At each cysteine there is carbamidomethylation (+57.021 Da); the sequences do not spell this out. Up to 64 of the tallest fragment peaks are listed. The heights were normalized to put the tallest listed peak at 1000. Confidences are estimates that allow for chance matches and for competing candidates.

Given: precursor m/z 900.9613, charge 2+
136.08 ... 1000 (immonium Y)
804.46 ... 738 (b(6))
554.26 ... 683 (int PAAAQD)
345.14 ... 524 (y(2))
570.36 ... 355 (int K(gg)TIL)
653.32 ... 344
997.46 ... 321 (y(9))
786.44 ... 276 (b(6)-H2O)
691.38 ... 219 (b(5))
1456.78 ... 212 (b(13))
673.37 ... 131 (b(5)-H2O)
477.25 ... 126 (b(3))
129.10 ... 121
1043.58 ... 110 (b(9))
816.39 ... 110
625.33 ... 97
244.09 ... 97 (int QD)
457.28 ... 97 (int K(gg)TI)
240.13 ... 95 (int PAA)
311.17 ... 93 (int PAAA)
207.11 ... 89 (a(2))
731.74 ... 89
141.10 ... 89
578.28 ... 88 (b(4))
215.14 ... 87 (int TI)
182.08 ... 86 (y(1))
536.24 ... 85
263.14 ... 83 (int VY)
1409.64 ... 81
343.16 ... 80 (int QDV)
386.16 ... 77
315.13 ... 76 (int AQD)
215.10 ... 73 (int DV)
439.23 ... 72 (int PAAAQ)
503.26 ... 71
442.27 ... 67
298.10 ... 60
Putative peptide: SFK(gg)TILPAAAQDVYY, 99%
PTMs: a diglycine remnant of ubiquitin on K3; Explained intensity: 82%; Bond coverage: 7 of 14; Protein match: Dolichyl-diphosphooligosaccharide--protein glycosyltransferase subunit 1 (Rpn1, Q91YQ5); Position in protein: 280-294; Cleavage: one end was not made by the enzyme

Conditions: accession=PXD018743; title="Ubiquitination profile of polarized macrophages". Sample species: Mus musculus. Sample details: material: macrophages; treatment: interleukin-4; extract: K-ε-GG ubiquitin remnant peptide enrichment. Digestion: trypsin. Instrument: Q Exactive, HCD.